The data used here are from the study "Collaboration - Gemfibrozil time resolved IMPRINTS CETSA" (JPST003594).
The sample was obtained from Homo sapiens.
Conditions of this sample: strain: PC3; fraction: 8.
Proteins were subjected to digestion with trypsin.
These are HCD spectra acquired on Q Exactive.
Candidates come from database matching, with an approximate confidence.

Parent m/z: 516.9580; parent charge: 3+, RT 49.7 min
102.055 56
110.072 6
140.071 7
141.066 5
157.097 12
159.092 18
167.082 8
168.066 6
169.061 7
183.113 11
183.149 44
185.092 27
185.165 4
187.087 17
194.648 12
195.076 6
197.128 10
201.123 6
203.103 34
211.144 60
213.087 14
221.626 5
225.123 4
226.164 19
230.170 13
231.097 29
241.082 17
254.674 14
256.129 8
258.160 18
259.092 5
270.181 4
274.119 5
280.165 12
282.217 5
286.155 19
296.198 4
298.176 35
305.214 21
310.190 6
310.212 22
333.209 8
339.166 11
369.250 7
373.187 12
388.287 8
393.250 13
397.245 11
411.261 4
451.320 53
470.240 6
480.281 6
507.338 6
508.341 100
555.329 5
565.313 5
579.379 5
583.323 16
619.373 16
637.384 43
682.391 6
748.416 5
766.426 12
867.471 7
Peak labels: 451.320: y1 | 226.164: y1++ | 508.341: y2 | 254.674: y2++ | 637.384: y3 | 766.426: y4 | 867.471: y5 | 286.155: b2 | 373.187: b3 | 470.240: b4 | 583.323: b5 | 682.391: b6 | 619.373: y3-H2O | 310.190: y3-H2O++ | 748.416: y4-H2O | 565.313: b5-H2O | 258.160: a2 | 555.329: a5 | 280.165: SPL-H2O internal | 298.176: SPL internal | 310.212: PLV internal | 397.245: SPLV internal | 411.261: PLVT internal | 102.055: imm(E) | 159.092: imm(W) | 305.214: whole tag
Hits:
* VWSPLVTEEGK(tmtpro)	99%
Modifications: a TMTpro tag on K11
Molecular formula: C65[13C]7H114N14[15N]2O21
Precursor mass error: +0.1 ppm
Share of listed intensity explained: 54%
Cleavages seen: 9 of 10
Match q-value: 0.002
Protein: PDZ and LIM domain protein 1 (PDLIM1, O00151)
Order not shown by the fragments: V1-W2